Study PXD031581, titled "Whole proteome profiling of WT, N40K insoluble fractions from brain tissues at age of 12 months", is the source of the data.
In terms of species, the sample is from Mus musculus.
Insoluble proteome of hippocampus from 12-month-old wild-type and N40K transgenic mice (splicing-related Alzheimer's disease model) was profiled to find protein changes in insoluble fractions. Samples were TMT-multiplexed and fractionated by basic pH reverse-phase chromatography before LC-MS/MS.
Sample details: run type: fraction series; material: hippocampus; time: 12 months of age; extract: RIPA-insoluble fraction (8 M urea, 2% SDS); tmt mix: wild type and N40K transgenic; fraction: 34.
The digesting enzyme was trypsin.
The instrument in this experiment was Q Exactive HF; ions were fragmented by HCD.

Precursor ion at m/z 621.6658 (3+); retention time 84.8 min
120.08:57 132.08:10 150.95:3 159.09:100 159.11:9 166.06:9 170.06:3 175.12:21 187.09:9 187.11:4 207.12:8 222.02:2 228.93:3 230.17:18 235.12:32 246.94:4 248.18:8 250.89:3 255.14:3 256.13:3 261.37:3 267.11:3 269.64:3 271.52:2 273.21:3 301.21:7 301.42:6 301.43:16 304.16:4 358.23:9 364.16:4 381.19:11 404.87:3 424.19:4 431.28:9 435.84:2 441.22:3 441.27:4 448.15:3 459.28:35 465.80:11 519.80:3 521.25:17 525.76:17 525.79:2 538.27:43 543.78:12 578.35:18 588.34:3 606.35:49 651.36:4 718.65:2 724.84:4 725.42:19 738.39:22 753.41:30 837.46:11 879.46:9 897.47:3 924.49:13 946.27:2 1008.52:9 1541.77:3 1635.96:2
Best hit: [TMT6plex]-AGTFFWSVSIPHER
Posterior probability: 0.99
Chemical formula: C85[13C]4H128N21[15N]O22
Calculated monoisotopic mass: 1861.9678 Da
Error: +4.2 ppm
Cleavages seen: 13 of 13
Precursor neutral mass: 1861.976 Da
Matched peaks: 120.08: imm F | 159.09: imm W | 159.11: internal SV-CO | 175.12: y(1) | 187.11: internal SV | 207.12: internal PH-CO | 230.17: intact tag | 235.12: internal PH | 267.11: internal HE | 269.64: y(4)²⁺ | 273.21: a(1) | 301.21: b(1) | 304.16: y(2) | 358.23: b(2) | 364.16: internal PHE | 424.19: y(3)-NH3 | 431.28: a(3) | 441.22: y(3) | 441.27: b(3)-H2O | 459.28: b(3) | 521.25: y(4)-NH3 | 538.27: y(4) | 578.35: a(4) | 588.34: b(4)-H2O | 606.35: b(4) | 651.36: y(5) | 725.42: a(5) | 738.39: y(6) | 753.41: b(5) | 837.46: y(7) | 924.49: y(8) | 1008.52: b(7)-H2O